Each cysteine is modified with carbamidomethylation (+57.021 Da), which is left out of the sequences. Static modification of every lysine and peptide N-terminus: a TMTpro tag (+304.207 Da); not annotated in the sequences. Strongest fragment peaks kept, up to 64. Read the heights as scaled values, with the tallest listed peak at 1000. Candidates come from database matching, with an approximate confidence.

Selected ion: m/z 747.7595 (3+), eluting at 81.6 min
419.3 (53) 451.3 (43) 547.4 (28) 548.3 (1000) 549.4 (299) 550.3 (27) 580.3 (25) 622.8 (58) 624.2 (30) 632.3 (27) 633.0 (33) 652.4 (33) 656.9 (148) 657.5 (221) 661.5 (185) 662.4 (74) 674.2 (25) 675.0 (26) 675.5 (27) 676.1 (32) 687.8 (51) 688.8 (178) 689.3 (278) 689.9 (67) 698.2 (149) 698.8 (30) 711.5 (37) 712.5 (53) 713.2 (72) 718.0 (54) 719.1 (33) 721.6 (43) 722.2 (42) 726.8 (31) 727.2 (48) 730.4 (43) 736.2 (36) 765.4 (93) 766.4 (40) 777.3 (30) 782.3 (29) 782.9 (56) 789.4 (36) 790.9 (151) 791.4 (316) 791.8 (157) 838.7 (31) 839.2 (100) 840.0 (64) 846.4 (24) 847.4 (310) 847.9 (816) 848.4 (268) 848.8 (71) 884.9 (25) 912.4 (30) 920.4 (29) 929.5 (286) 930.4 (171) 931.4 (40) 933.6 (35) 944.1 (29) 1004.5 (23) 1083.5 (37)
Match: NPQNGNPGPTLWLPK (confidence 99%)
Formula: C90[13C]14H163N23[15N]4O27 | Error: +0.2 ppm | Explained intensity: 54% | Bond coverage: 7 of 14 | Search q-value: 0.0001 | From protein: Probable cytochrome c oxidase subunit 2 (KY5_2141c, A0A291Q615) | Location: 185-199 | Order not fixed by the main ion series: P2-N6, P7-G8, P9-L11
Fragment ions: b1 at 419.3, y1 at 451.3, y2 at 548.3, y2+i at 549.4, y9^2 at 656.9, y3 at 661.5, y3+i at 662.4, b11-H2O^2 at 688.8, b11^2 at 698.2, b12^2 at 791.4, b13^2 at 847.9, b6 at 929.5, b6+i at 930.4, b8 at 1083.5

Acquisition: The sample was obtained from Streptomyces formicae. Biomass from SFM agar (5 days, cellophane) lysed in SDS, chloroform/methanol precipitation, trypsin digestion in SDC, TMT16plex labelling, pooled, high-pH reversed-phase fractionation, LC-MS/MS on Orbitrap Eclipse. Sample conditions: material: whole-cell biomass; medium: SFM agar; time: 5 days growth. The protein sample was treated with trypsin for digestion. Acquisition: CID on Orbitrap Eclipse. Expect fragment mass errors of up to 0.5 m/z.